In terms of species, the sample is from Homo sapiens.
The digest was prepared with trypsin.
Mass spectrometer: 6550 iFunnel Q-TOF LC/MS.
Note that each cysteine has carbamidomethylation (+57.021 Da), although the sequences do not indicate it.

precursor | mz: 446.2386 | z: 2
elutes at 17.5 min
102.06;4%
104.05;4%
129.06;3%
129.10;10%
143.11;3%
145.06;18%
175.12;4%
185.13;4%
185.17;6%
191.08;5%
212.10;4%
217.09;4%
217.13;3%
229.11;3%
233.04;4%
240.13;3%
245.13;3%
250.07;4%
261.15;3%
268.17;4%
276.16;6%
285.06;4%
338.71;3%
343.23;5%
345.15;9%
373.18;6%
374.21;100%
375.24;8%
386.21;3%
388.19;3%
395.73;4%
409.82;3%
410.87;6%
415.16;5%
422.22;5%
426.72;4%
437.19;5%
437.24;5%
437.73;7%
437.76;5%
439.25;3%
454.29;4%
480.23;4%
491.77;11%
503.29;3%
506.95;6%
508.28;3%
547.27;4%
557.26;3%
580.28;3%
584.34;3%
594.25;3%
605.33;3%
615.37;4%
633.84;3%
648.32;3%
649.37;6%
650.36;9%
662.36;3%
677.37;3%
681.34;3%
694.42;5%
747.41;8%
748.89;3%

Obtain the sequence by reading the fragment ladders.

The precursor at m/z 446.2386, charge 2+, has a neutral mass of 890.463 Da.

In the y series, reading runs from the C-terminus and begins at water plus a proton (19.018):
y1 175.12: +156.10 = R
y2 276.16: +101.04 = T
y3 375.24: +99.08 = V
y4 503.29: +128.05 = Q
y5 650.36: +147.07 = F
y6 747.41: +97.05 = P
Remaining mass between the last y ion and MH+: 144.06 = a gap (could be G + S, in either order)

Together the steps give <144.06>PFQVTR, with each open stretch written as its mass.

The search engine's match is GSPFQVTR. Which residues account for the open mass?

- GS: calculated 144.053, observed 144.06
The peptide's calculated mass is 890.461 Da.

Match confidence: confident, 99%
Fragment ions:
175.12 → y1
276.16 → y2
375.24 → y3
503.29 → y4
650.36 → y5
747.41 → y6
374.21 → y6(2+)
145.06 → b2
437.24 → parent-H2O(2+)
437.73 → parent-NH3(2+)
217.13 → PF-CO internal
245.13 → PF internal
373.18 → PFQ internal